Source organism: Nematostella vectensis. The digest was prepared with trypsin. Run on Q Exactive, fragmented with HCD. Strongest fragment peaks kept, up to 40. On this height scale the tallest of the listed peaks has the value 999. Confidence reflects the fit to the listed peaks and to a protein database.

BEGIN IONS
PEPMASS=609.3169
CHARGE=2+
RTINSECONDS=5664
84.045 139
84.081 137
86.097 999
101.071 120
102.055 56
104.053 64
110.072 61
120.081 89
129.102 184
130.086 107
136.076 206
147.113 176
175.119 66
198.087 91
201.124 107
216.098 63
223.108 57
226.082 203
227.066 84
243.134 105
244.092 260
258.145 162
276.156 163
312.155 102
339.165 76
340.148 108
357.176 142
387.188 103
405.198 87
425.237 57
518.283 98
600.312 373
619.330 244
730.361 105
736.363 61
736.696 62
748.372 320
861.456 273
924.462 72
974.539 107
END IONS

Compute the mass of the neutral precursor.
1216.619 Da. Working: subtract the proton mass 1.00728 from the m/z, then multiply by 2.

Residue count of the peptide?
Number of residues: 10.

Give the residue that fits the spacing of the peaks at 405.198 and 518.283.
The distance between the peaks is 113.085, which fits the residue mass of leucine or isoleucine (L/I), 113.084.

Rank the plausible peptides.
QDILETLEEK
How sure: 0.99

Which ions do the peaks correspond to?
[(147.113, "y1"), (276.156, "y2"), (405.198, "y3"), (518.283, "y4"), (619.330, "y5"), (748.372, "y6"), (861.456, "y7"), (974.539, "y8"), (244.092, "b2"), (357.176, "b3"), (129.102, "y1-18"), (130.086, "y1-17"), (258.145, "y2-18"), (387.188, "y3-18"), (730.361, "y6-18"), (226.082, "b2-18"), (227.066, "b2-17"), (339.165, "b3-18"), (340.148, "b3-17"), (924.462, "b8-18"), (101.071, "a1"), (216.098, "a2"), (600.312, "parent-18^2"), (243.134, "internal LE"), (84.045, "E-18 immonium"), (84.081, "K-17 immonium"), (86.097, "L/I immonium"), (102.055, "E immonium")]

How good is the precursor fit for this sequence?
m/z calculated: 609.3166. Resulting error: +0.5 ppm.

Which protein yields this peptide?
Large ribosomal subunit protein uL13 (NEMVEDRAFT_v1g188032, A7SBZ8), residues 150 to 159.

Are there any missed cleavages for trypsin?
No.